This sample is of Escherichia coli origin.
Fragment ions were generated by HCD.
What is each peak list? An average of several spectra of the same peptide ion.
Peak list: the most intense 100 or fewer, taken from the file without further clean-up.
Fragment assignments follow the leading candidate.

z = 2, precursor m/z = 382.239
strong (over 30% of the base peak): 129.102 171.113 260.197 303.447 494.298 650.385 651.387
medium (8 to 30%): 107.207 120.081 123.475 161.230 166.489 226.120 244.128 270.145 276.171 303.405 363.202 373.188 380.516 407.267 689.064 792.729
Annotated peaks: y2 = 260.197; y3 = 407.267; y4 = 494.298; y6 = 650.385; b2 = 171.113; internal GVS-H2O = 226.120; internal GVS = 244.128; internal SFK = 363.202; imm. F = 120.081; y6 isotope = 651.387
Ranking:
1. IGVSFKL | 0.99
Calculated monoisotopic mass: 762.4640 Da
Explained intensity: 47%
Protein match: N-acetylneuraminic acid outer membrane channel protein NanC (nanC, P69856)
Order not fixed by the main ion series: K6-L7